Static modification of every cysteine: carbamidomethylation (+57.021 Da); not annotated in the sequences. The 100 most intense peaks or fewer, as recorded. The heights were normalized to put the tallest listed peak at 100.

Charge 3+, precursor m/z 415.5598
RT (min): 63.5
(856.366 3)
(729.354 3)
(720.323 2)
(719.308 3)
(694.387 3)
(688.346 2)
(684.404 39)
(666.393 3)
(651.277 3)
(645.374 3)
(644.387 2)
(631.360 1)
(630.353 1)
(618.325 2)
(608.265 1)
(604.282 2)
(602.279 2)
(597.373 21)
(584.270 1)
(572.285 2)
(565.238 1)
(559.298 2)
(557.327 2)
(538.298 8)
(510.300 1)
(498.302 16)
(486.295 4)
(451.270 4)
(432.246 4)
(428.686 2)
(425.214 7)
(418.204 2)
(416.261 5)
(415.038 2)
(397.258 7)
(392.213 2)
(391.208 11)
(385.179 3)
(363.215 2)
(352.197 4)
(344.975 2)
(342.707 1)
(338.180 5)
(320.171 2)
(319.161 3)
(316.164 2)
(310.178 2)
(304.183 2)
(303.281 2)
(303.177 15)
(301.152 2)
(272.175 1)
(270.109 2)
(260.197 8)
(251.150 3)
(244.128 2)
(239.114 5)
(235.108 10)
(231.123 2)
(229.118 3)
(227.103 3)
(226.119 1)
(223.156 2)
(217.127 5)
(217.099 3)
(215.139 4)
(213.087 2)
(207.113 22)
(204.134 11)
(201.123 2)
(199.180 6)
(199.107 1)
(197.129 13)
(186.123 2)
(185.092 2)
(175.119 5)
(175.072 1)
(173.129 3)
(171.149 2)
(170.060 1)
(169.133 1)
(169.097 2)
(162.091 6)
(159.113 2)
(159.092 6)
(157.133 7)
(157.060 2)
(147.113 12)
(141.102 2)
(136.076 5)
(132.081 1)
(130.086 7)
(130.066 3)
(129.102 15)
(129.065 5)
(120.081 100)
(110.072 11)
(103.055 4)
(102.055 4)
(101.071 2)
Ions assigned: y1-H2O (129.102), y1 (147.113), b4 (391.208), immonium H (110.072), y2 (260.197), y1-NH3 (130.086), y4 (486.295), immonium E (102.055), b6 (559.298), b4 M+1 (392.213), a4 (363.215), b7 (688.346), y5 (557.327)
Sequence: HGPVPAEAPELK [good, 90%]
Modifications: none | Precursor mass error: +1.2 ppm | Explained intensity: 15% | Bonds covered: 6 of 11 | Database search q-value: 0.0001 | Observed mass: 1243.658 Da | Order not fixed by the main ion series: H1-V4, P5-A6, P9-E10
Probably co-isolated: EILSDDKHDWDQR, charge 4, m/z 414.95; its peaks: y1 (175.119), y2 (303.177), y3 (418.204), y4 (604.282), y5 (719.308), y6 (856.366)

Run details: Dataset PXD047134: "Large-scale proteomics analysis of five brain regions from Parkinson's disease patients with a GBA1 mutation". The analysed material came from Homo sapiens. Sample details: material: brain tissue; clinical group: idiopathic Parkinson's disease. Digest: trypsin. The measurements used Q Exactive HF as the mass spectrometer and HCD for fragmentation.